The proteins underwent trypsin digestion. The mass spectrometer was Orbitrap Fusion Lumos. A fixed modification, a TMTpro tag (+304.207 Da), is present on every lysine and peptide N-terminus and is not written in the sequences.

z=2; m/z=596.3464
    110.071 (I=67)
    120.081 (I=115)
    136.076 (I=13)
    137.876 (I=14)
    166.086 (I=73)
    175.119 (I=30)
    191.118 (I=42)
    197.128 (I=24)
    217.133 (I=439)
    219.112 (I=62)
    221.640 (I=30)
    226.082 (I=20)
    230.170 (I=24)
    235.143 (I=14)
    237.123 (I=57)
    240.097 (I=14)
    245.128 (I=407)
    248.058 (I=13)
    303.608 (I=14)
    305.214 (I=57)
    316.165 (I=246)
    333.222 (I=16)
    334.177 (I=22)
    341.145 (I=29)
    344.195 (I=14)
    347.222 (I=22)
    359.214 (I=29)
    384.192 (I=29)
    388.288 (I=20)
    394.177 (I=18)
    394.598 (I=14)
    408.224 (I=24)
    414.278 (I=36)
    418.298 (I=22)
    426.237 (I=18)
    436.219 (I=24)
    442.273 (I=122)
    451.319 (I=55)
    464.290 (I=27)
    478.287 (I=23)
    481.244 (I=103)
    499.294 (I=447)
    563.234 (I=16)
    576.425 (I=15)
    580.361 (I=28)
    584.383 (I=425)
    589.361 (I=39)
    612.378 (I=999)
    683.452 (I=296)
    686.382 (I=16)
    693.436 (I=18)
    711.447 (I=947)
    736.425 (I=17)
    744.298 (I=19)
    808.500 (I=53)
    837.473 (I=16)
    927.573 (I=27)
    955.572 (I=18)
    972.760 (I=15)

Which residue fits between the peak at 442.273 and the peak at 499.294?
The residue matching the gap of 57.021 is glycine (G), residue mass 57.021.

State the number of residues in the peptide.
8 residues long.

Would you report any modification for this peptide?
No modification to report.

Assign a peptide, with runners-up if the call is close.
HGLVPFAF
Posterior probability: 0.99

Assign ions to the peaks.
612.378 = b3; 711.447 = b4; 499.294 = b2; 217.133 = PF-CO internal; 584.383 = a3; 245.128 = PF internal; 683.452 = a4; 316.165 = PFA internal; 442.273 = b1; 120.081 = F immonium; 481.244 = y4; 166.086 = y1; 110.071 = H immonium; 219.112 = y2-H2O; 237.123 = y2; 305.214 = cleaved tag; 808.500 = b5; 414.278 = a1; 384.192 = y3; 927.573 = a6; 197.128 = VP internal; 478.287 = b6 2+; 347.222 = b4-H2O 2+; 955.572 = b6; 693.436 = b4-H2O; 344.195 = VPF internal

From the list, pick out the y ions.
y1, y2, y3 and y4.

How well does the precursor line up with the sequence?
Calc. m/z 596.3459, error +0.8 ppm.

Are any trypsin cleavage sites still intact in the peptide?
No.